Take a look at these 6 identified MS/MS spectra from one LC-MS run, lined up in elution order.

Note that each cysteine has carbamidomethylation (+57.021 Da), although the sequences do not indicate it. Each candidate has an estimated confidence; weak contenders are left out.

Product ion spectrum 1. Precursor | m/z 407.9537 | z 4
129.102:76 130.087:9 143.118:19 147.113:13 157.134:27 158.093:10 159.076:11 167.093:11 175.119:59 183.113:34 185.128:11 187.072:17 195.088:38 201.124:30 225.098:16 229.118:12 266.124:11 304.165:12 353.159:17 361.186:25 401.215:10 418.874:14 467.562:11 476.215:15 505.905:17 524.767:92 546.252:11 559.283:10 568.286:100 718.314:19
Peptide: LDAGHSPHQERPER
Conf.: fairly high
Also possible: none
Mods: none | Theoretical neutral mass: 1627.7815 Da | Share of listed intensity explained: 64%
Marked peaks: 158.093 = y1-17, 159.076 = int(DA-28), 167.093 = int(GH-28), 175.119 = y1, 187.072 = int(DA), 195.088 = int(GH), 201.124 = a2, 225.098 = int(HS), 229.118 = b2, 266.124 = int(HQ), 304.165 = y2, 353.159 = int(AGHS), 401.215 = y3, 467.562 = y12^3+, 505.905 = y13^3+, 524.767 = y8^2+, 559.283 = y9-18^2+, 568.286 = y9^2+

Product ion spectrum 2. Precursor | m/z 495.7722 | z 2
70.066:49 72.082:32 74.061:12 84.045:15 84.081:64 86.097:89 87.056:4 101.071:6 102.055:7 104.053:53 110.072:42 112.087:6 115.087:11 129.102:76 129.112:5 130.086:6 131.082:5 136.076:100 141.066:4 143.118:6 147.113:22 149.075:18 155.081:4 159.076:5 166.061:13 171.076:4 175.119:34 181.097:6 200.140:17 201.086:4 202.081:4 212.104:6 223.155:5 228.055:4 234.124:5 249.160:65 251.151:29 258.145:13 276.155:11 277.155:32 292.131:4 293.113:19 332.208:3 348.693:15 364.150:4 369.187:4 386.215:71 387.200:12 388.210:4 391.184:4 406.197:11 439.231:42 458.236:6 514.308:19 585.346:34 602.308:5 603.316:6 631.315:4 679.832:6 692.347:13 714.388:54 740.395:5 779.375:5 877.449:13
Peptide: IYEAKPGGR
Conf.: high
Also possible: none
Mods: none | Theoretical neutral mass: 989.5294 Da | Share of listed intensity explained: 62%
Marked peaks: 70.066 = imm(P), 84.045 = imm(E-18), 84.081 = imm(K-17), 86.097 = imm(L/I), 102.055 = imm(E), 112.087 = imm(R-17), 136.076 = imm(Y), 155.081 = int(PG), 175.119 = y1, 200.140 = int(AK), 201.086 = int(EA), 212.104 = int(PGG), 249.160 = a2, 277.155 = b2, 293.113 = int(YE), 348.693 = y7-18^2+, 364.150 = int(YEA), 369.187 = y4-17, 386.215 = y4, 406.197 = b3, 439.231 = y8^2+, 514.308 = y5, 585.346 = y6, 714.388 = y7, 877.449 = y8

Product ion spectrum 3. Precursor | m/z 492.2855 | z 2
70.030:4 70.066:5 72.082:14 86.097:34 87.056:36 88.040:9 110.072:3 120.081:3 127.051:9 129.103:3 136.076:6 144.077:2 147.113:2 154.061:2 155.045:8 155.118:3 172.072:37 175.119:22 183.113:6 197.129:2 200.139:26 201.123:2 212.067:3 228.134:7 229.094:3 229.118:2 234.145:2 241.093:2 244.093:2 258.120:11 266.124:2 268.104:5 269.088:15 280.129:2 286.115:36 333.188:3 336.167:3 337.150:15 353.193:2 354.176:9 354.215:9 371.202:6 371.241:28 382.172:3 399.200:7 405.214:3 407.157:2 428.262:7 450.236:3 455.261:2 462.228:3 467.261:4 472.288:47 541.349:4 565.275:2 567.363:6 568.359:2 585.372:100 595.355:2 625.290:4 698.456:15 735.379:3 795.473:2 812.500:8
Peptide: GNNILTPVR
Conf.: high
Also possible: none
Mods: none | Theoretical neutral mass: 982.5560 Da | Share of listed intensity explained: 74%
Marked peaks: 70.066 = imm(P), 72.082 = imm(V), 86.097 = imm(L/I), 87.056 = imm(N), 144.077 = a2, 154.061 = b2-18, 155.045 = b2-17, 172.072 = b2, 175.119 = y1, 197.129 = int(PV), 228.134 = y4-17^2+, 229.094 = int(NN), 258.120 = a3, 268.104 = b3-18, 269.088 = b3-17, 286.115 = b3, 354.215 = y3-17, 371.202 = a4, 371.241 = y3, 382.172 = b4-17, 399.200 = b4, 455.261 = y4-17, 472.288 = y4, 567.363 = y5-18, 585.372 = y5, 698.456 = y6, 795.473 = y7-17, 812.500 = y7

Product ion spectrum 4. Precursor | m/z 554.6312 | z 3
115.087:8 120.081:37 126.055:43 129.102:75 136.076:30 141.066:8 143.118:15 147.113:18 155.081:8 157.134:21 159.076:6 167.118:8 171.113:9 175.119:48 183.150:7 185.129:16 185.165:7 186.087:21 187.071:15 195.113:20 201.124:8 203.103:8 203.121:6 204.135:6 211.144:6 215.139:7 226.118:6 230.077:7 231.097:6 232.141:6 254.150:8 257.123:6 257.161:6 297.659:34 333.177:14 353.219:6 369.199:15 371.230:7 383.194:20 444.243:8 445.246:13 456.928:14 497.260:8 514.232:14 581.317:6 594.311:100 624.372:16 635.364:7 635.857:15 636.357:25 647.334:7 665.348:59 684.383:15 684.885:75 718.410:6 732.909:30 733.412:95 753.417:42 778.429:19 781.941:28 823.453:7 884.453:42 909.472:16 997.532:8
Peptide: KLEPGVEMIAPQHGR
Conf.: high
Also possible: none
Mods: none | Theoretical neutral mass: 1660.8719 Da | Share of listed intensity explained: 38%
Marked peaks: 175.119 = y1, 232.141 = y2, 254.150 = b5-18^2+, 297.659 = y5^2+, 333.177 = y6^2+, 353.219 = b3-18, 369.199 = y3, 371.230 = b3, 383.194 = int(EPGV), 497.260 = y4, 514.232 = int(PGVEM), 594.311 = y5, 624.372 = b6, 665.348 = y6, 753.417 = b7, 778.429 = y7, 884.453 = b8, 909.472 = y8, 997.532 = b9

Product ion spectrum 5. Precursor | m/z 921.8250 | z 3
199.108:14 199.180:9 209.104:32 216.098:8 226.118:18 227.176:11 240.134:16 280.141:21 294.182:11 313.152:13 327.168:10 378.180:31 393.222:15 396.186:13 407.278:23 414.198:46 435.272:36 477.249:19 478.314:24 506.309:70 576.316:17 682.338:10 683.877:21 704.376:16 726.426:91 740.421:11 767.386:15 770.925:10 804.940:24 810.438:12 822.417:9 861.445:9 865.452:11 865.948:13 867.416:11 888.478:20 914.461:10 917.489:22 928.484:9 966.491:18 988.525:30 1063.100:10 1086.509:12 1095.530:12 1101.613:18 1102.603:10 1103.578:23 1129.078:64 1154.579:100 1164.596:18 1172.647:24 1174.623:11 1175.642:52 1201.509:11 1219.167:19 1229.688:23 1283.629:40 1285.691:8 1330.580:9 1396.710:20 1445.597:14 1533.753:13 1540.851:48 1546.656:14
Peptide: TPQSPEGGIVEKPGTIALANVQVVCAK
Conf.: high
Also possible: none
Mods: only the fixed ones | Theoretical neutral mass: 2762.4637 Da | Share of listed intensity explained: 33%
Marked peaks: 199.108 = b2, 313.152 = int(PQS), 327.168 = b3, 378.180 = y3, 396.186 = b4-18, 414.198 = b4, 477.249 = y4, 576.316 = y5, 704.376 = y6, 770.925 = y15^2+, 867.416 = b9, 888.478 = b18^2+, 917.489 = y8, 966.491 = b10, 988.525 = y9, 1095.530 = b11, 1101.613 = y10, 1172.647 = y11, 1175.642 = y23^2+, 1219.167 = y24^2+, 1540.851 = y15
Another precursor seems to contribute: LALTDEDGDGTYEAVFK, charge 2, m/z 922.43; its peaks: 294.182 = y2, 914.461 = y8, 1086.509 = y10, 1330.580 = y12, 1445.597 = y13, 1546.656 = y14

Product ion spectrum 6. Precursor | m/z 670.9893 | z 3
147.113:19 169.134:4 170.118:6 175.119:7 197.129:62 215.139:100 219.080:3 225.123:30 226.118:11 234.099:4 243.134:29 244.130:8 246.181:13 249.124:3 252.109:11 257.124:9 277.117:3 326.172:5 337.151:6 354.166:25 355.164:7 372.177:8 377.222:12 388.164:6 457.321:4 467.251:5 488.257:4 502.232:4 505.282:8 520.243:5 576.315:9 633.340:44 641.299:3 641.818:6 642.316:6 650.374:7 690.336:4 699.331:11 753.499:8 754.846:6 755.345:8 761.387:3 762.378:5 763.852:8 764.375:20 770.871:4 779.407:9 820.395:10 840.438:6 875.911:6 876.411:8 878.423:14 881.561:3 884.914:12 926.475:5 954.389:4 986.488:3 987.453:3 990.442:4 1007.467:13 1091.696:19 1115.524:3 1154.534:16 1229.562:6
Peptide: EIELENKFENMGAQMVK via the M+1 peak
Conf.: fairly high
Also possible: none
Mods: none | Theoretical neutral mass: 2008.9598 Da | Share of listed intensity explained: 62%
Marked peaks: 147.113 = y1, 215.139 = a2, 225.123 = b2-18, 243.134 = b2, 246.181 = y2, 249.124 = int(FE-28), 257.124 = int(GAQ), 277.117 = int(FE), 354.166 = b3-18, 372.177 = b3, 377.222 = y3, 388.164 = int(MGAQ), 467.251 = b4-18, 488.257 = y4-17, 505.282 = y4, 576.315 = y5, 633.340 = y6, 641.818 = y11^2+, 642.316 = y11^2+ iso1, 754.846 = y13-17^2+, 755.345 = y13-17^2+ iso1, 764.375 = y7, 875.911 = y15-17^2+, 876.411 = y15-17^2+ iso1, 878.423 = y8, 986.488 = b8-17, 990.442 = y9-17, 1007.467 = y9, 1115.524 = b9-17, 1154.534 = y10, 1229.562 = b10-17

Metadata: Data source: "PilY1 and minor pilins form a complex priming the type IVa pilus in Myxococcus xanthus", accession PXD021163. Derived from Myxococcus xanthus DK 1622. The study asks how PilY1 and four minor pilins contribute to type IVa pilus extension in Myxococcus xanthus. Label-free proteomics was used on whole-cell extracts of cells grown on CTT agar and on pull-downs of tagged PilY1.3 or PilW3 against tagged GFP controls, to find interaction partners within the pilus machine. Cells lysed in 2% SLS at 95 °C, reduced (TCEP), alkylated (iodoacetamide), acetone precipitated, trypsin digested, C18 desalted; nanoLC C18 120 min gradient on Q Exactive Plus, data-dependent MS/MS, label-free quantification (iBAQ). Conditions of this sample: strain: DK1622 derivative. Protein digestion was performed with trypsin.